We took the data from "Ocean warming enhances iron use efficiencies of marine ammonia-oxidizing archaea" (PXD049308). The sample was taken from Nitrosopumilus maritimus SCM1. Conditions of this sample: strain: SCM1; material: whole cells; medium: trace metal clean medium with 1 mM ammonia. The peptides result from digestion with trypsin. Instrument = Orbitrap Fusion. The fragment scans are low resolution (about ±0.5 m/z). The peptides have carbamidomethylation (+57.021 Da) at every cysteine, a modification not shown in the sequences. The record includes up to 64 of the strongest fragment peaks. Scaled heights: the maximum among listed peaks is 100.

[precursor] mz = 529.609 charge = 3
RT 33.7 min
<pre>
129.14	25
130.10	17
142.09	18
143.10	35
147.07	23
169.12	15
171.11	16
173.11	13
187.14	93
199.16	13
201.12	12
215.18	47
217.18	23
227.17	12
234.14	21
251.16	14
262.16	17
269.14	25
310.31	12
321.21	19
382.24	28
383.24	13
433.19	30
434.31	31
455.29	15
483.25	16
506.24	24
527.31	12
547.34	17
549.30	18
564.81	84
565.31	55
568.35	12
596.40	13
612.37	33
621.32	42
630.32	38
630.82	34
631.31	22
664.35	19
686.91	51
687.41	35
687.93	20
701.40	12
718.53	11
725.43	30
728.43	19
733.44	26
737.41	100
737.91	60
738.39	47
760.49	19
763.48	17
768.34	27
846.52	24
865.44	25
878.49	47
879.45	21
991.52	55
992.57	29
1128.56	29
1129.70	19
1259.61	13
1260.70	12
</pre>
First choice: ITIMHLDVDDLSSK, secure
Modified residues: none; Formula: C68H115N17O24S; Monoisotopic mass: 1585.8022 Da; Explained intensity: 52%; Backbone bonds with an ion: 13 of 13; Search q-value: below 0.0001; Protein match: GTP cyclohydrolase III (gch3, A9A632); Protein's organism: Nitrosopumilus maritimus
Fragment assignments: 129.14 = y_1-H2O, 147.07 = y_1, 187.14 = a_2, 215.18 = b_2, 217.18 = y_2-NH3, 234.14 = y_2, 310.31 = b_3-H2O, 321.21 = y_3, 382.24 = y_7 2+, 434.31 = y_4, 549.30 = y_5, 564.81 = y_10 2+, 568.35 = a_5 or b_10-H2O 2+, 596.40 = b_5, 630.32 = y_11 2+, 664.35 = y_6, 686.91 = y_12 2+, 728.43 = y_13-H2O 2+, 737.41 = y_13 2+, 763.48 = y_7, 878.49 = y_8, 879.45 = y_8 13C, 991.52 = y_9, 992.57 = y_9 13C, 1128.56 = y_10, 1129.70 = y_10 13C, 1259.61 = y_11, 1260.70 = y_11 13C